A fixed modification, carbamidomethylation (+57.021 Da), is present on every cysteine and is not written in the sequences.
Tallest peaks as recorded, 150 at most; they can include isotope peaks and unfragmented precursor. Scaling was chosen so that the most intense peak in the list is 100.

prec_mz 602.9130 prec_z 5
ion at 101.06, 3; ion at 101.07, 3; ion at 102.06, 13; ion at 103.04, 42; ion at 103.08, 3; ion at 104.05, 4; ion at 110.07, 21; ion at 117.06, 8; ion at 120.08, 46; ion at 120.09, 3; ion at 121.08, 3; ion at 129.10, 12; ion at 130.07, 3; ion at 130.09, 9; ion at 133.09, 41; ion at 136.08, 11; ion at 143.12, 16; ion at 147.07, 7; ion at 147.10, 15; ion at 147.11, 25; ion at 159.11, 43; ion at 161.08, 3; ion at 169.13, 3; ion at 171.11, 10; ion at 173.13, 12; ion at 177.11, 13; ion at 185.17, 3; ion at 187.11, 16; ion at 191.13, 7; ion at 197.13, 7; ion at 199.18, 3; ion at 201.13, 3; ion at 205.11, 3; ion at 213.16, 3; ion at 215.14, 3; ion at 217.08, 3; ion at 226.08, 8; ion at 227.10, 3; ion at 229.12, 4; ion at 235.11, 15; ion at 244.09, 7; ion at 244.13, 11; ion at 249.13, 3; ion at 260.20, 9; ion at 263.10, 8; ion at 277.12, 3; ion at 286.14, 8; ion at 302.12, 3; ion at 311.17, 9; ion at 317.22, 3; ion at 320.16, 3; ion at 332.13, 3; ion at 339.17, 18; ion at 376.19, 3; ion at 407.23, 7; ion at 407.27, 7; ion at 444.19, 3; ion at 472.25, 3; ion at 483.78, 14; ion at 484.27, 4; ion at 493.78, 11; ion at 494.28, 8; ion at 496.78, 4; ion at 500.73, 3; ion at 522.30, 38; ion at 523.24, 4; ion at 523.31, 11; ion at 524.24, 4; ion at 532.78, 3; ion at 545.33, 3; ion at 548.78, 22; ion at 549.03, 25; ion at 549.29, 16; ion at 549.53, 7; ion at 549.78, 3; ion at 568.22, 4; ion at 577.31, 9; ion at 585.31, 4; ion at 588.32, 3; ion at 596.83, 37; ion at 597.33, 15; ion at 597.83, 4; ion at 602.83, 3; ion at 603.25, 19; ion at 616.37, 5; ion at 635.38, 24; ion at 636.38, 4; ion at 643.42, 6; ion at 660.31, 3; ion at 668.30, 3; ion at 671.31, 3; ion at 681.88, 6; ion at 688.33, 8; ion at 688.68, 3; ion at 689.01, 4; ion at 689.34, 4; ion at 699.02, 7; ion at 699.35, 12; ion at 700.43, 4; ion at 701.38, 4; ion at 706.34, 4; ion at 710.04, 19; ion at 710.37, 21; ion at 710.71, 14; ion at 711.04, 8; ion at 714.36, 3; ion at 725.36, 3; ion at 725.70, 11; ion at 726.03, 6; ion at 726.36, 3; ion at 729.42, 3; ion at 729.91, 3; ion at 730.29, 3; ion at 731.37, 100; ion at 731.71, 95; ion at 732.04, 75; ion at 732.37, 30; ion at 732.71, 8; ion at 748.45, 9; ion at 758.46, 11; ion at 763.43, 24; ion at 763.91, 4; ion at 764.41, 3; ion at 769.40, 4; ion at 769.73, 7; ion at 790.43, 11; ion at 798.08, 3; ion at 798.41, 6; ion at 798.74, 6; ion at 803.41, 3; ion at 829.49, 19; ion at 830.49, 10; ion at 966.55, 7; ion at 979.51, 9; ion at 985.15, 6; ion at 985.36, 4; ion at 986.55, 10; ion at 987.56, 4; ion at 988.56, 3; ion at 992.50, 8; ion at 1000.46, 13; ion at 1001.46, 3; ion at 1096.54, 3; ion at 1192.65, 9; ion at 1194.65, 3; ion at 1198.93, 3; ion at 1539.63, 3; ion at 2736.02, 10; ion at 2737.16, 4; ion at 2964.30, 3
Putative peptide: SVGLDFSLPGM(ox)EHVYGIPEHADNLRLK (confident)
Calculated mass: 3009.5018 Da
Bond coverage: 16 of 26
Source protein: Neutral alpha-glucosidase AB (GANAB, Q14697)
Location: 243-269
Taxon: Homo sapiens
Marked peaks:
mz,ion
102.06,Imm-E
104.05,Imm-M
110.07,Imm-H
120.08,Imm-F
121.08,Imm-F iso1
129.10,y1-H2O
130.09,y1-NH3
136.08,Imm-Y
147.11,y1
159.11,a2
187.11,b2
244.13,b3
260.20,y2
286.14,int. GLD
302.12,int. PGM(ox)
376.19,int. LDF
472.25,b5
483.78,y8++
568.22,int. PGM(ox)EH
588.32,y10-NH3++
596.83,y10++
597.33,y10++ iso1
597.83,y10++ iso2
643.42,y5
681.88,y12++
688.33,b7-H2O
699.02,y18+++
699.35,y18+++ iso1
706.34,b7
731.37,y19+++
731.71,y19+++ iso1
732.04,y19+++ iso2
732.37,y19+++ iso3
758.46,y6
763.43,y13++
798.08,y21+++
798.41,y21+++ iso1
829.49,y7
830.49,y7 iso1
966.55,y8
1096.54,y19++
1192.65,y10

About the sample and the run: Sample from Homo sapiens. Recorded for this sample: method: Q Exactive, LC-MS/MS. Fragmentation was carried out by HCD.